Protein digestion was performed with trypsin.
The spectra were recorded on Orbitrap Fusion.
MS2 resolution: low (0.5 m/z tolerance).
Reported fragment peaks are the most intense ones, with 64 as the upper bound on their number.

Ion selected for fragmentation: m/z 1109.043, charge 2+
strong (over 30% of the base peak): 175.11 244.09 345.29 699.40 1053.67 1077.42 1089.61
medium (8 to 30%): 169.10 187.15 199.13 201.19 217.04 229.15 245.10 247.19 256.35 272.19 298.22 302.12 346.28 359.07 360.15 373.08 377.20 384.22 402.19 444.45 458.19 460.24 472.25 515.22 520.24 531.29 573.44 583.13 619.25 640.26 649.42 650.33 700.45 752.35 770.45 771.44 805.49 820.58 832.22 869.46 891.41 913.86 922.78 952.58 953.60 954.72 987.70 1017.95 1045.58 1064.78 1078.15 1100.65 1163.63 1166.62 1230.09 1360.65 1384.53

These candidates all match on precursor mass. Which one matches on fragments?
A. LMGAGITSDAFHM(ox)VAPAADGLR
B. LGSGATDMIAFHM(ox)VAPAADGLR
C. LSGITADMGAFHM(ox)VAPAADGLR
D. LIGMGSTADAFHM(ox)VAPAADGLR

LMGAGITSDAFHM(ox)VAPAADGLR, choice A. Matched ions (b and y): 13 for A, 9 for B, 11 for C and 10 for D.

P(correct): 99%
Fragment ions: {"y1+": 175.11, "b2+": 245.10, "b3+": 302.12, "y3+": 345.29, "b4+": 373.08, "a5+": 402.19, "y4+": 460.24, "a6+": 515.22, "y5+": 531.29, "y7+": 699.40, "y8+": 770.45, "y8+ M+1": 771.44, "y9+": 869.46}